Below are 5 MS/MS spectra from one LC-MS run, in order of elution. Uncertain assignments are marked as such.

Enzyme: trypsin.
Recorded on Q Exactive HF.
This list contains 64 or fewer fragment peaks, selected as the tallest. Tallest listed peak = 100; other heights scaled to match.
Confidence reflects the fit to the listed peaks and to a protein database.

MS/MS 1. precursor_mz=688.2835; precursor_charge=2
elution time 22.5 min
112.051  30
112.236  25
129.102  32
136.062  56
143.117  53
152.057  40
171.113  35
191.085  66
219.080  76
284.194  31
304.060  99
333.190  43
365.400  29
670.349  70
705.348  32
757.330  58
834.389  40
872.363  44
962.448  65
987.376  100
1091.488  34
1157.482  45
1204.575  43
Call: MSSNEC(cam)FKC(cam)GR
How sure: 0.35
Runners-up: other (confidence 0.65)
Fragment matches:
1157.482 → y9
219.080 → b2
191.085 → a2
Further peaks fit a co-eluting peptide: AVLEQEETAAASR, 2+, precursor 687.85. Ions: b2 171.113, y3 333.190, y7 705.348, y8 834.389, y9 962.448, y11 1204.575

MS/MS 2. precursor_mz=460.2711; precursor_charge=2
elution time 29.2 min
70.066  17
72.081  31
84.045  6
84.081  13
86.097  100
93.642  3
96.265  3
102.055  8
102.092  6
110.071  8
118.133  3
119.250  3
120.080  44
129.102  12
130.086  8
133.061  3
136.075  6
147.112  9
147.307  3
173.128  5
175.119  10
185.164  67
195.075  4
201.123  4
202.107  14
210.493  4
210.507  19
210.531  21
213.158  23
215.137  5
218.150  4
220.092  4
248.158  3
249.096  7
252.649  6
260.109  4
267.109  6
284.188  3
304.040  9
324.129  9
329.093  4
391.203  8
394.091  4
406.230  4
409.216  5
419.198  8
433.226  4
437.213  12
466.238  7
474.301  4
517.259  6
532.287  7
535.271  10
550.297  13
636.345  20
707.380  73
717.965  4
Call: VIAGLYQR
How sure: 0.35
Runners-up: other (confidence 0.65)
Fragment matches:
175.119 → y1
466.238 → y3
636.345 → y5
707.380 → y6
213.158 → b2
185.164 → a2
72.081 → V immonium
84.045 → Q-NH3 immonium
86.097 → L/I immonium
136.075 → Y immonium
Further peaks fit a co-eluting peptide: EHGLIFM(ox)ETSAK, 3+, precursor 460.23. Ions: y1 147.112, y2 218.150, b2 267.109, b3 324.129, y4 406.230, b4 437.213, y5 535.271, b5 550.297

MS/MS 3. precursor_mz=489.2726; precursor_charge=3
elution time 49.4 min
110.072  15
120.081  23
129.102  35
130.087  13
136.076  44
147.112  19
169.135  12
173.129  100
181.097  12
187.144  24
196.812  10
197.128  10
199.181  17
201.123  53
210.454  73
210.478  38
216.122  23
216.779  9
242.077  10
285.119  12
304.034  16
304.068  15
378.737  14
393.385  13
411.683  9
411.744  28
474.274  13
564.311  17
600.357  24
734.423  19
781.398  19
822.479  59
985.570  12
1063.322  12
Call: SLLGDSAPTLHLNK
How sure: 0.60
Runners-up: other (confidence 0.40)
Fragment matches:
147.112 → y1
822.479 → y7
411.744 → y7 2+
201.123 → b2
129.102 → y1-H2O
130.087 → y1-NH3
173.129 → a2
110.072 → H immonium

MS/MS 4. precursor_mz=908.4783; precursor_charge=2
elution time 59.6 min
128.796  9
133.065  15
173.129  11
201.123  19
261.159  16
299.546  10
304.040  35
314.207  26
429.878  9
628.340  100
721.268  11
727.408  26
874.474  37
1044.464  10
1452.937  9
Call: DVRTRPEVGEM(ox)LRNK
How sure: 0.25
Runners-up: other (confidence 0.75)
Fragment matches:
261.159 → y2
628.340 → b5

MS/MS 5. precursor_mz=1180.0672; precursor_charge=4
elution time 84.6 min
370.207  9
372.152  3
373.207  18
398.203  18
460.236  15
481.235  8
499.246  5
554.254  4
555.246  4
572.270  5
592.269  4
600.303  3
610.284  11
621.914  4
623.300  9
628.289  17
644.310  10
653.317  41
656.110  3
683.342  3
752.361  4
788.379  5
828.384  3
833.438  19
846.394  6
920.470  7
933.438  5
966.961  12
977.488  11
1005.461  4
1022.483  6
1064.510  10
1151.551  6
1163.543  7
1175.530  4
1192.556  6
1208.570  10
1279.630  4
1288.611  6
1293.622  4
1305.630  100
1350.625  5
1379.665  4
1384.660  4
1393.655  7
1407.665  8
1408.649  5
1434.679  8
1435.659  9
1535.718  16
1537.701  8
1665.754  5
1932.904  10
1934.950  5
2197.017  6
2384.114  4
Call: FEPWSKLVPQFEFDPEMPLQAC(cam)LVHTSETIRVC(cam)YFMER
How sure: 0.60
Runners-up: other (confidence 0.40)
Fragment matches:
752.361 → y11 2+
846.394 → y13 2+
610.284 → y14 3+
1305.630 → y21 2+
1435.659 → y23 2+